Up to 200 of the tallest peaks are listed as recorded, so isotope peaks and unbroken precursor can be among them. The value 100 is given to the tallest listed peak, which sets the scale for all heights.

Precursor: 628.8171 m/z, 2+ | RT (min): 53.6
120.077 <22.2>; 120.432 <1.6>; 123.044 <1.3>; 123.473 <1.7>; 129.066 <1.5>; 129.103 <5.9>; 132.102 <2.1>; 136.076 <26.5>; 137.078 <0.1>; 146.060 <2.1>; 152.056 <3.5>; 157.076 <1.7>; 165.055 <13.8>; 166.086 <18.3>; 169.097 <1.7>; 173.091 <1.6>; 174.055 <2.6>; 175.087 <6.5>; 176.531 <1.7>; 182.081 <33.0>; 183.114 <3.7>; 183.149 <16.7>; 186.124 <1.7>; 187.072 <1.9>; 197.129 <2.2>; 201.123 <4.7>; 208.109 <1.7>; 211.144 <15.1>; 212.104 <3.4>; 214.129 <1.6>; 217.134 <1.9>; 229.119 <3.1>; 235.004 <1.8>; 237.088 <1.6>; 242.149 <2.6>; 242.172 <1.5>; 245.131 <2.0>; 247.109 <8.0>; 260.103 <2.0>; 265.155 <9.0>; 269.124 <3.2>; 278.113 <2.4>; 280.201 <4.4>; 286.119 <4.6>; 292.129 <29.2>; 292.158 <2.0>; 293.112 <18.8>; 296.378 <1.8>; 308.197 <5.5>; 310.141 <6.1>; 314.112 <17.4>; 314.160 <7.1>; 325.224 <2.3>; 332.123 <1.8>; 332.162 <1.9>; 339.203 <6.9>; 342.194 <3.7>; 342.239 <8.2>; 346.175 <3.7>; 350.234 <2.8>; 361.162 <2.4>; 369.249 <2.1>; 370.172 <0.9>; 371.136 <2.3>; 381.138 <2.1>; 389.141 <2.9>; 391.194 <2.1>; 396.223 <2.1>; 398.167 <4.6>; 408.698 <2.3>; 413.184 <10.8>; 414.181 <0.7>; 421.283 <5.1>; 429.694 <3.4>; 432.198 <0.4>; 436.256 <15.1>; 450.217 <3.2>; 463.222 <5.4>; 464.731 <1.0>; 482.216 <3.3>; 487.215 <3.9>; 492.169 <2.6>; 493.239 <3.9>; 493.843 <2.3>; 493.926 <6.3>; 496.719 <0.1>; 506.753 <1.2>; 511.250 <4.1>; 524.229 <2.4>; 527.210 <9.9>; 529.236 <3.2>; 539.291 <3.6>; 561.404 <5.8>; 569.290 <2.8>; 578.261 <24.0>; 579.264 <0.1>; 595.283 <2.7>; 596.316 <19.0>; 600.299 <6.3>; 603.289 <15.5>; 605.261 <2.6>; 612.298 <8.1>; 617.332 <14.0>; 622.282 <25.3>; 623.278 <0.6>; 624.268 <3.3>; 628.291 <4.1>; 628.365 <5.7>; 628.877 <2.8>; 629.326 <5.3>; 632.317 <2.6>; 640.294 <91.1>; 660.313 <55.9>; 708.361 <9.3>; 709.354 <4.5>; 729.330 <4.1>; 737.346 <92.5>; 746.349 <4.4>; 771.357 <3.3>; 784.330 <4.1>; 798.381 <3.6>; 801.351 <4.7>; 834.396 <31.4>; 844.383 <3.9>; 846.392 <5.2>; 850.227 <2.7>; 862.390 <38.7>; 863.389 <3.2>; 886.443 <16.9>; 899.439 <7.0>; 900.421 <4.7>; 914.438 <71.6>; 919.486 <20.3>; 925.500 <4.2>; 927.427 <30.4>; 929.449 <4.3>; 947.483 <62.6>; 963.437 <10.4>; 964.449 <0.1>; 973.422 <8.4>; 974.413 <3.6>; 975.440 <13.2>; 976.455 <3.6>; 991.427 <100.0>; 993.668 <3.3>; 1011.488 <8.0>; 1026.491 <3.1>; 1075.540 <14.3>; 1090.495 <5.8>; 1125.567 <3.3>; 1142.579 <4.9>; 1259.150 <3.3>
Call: LPNGEEPPLQY
Est. probability: 98%
Precursor error: +8.9 ppm; Explained intensity: 41%; Bond coverage: 7 of 10; Protein match: C-myc promoter-binding protein (DENND4A, Q7Z401); Residues: 685-695; Neutral mass: 1255.620 Da; Residues the ladder does not order: L1-P2, N3-E5
Fragment matches: Imm-Y = 136.076; Imm-Y iso1 = 137.078; y1+ = 182.081; a2+ = 183.149; int(GE) = 187.072; b2+ = 211.144; int(PN) = 212.104; int(LQ) = 242.149; int(PNG) = 269.124; y2-H2O+ = 292.129; y2-NH3+ = 293.112; int(PPL) = 308.197; y2+ = 310.141; int(PLQ) = 339.203; int(PNGE) = 398.167; int(PPLQ) = 436.256; b5-H2O+ = 493.239; b5+ = 511.250; int(PNGEE) = 527.210; y5-NH3+ = 600.299; a6+ = 612.298; y5+ = 617.332; b6-H2O+ = 622.282; b6+ = 640.294; a7+ = 709.354; b7+ = 737.346; b8+ = 834.396; a9+ = 919.486; b9+ = 947.483; b10+ = 1075.540

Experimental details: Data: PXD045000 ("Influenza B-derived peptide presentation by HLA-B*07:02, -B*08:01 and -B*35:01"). The biological source of the sample is Homo sapiens. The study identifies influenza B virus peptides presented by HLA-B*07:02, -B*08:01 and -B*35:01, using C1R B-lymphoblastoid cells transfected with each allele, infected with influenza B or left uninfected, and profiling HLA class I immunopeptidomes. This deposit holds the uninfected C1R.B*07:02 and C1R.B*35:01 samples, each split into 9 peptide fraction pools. Conditions of this sample: strain: C1R.B*35:01; material: B-lymphoblastoid cells; genotype: transfected with HLA-B*35:01; treatment: uninfected; extract: HLA class I peptides immunopurified with W6/32 antibody; fraction: pool 6. The analysis was done without digesting the sample with a protease. The mass spectrometer was Q Exactive.